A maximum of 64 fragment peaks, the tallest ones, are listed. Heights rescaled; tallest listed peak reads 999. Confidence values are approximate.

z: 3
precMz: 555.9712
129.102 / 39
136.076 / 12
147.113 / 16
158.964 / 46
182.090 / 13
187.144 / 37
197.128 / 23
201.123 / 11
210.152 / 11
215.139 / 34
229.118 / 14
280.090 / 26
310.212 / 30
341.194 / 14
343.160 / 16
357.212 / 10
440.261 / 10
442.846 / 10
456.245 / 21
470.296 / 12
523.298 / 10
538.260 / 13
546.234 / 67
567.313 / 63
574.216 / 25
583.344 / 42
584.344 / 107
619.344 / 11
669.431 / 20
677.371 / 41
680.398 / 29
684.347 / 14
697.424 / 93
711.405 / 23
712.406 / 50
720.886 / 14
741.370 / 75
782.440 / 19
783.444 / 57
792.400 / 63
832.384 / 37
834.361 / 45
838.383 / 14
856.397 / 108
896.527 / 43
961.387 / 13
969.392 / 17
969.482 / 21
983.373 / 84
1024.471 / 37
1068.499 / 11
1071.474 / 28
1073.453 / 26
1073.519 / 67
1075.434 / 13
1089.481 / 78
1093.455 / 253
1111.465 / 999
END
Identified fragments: 147.113 [y(1)+ +K], 341.194 [y(3)+ +GH], 440.261 [y(4)+ +V], 684.347 [y(6)+ +PM[Oxidation]], 741.370 [y(7)+ +G], 856.397 [y(8)+ +D], 969.482 [y(9)+ +L], 357.212 [b(3)+ +KID], 470.296 [b(4)+ +I], 584.344 [b(5)+ +N], 697.424 [b(6)+ +I], 129.102 [y(1)-H2O+], 523.298 [y(5)-CH4SO+], 677.371 [y(7)-CH4SO+], 792.400 [y(8)-CH4SO+], 838.383 [y(8)-H2O+], 567.313 [b(5)-NH3+], 680.398 [b(6)-NH3+], 669.431 [a(6)+]
Likeliest peptide: KIDINILDGPM[Oxidation]VGHK [0.99]
Mods: oxidation on M11 | Elemental formula: C73H124N20O22S | Theoretical neutral mass: 1664.8920 Da | Error: -0.1 ppm | Cleavages seen: 10 of 14 | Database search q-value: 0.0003 | Protein: SRPBCC family protein (NCAV_1081, A0A2K5ARI7) | Position in protein: 73-87 | Precursor neutral mass: 1664.892 Da | Residues whose order the peaks leave open: K1-D3, P10-M11, G13-H14

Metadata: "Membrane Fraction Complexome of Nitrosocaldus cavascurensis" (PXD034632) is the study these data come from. Source organism: Candidatus Nitrosocaldus cavascurensis. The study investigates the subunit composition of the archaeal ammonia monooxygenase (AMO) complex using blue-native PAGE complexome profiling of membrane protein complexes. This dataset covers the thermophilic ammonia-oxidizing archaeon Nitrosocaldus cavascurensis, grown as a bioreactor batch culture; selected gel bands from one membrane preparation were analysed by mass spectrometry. Conditions of this sample: material: cell membrane fraction; medium: freshwater medium with 1 mM ammonium chloride and 1 mM pyruvate; setting: bioreactor batch culture at 68 °C, pH 7.0; extract: n-dodecyl-beta-D-maltoside solubilized membrane proteins, blue-native PAGE gel bands. Digested with trypsin. Mass spectrometer: Q Exactive HF. The software merged each recognised isotope cluster into one peak at charge 1.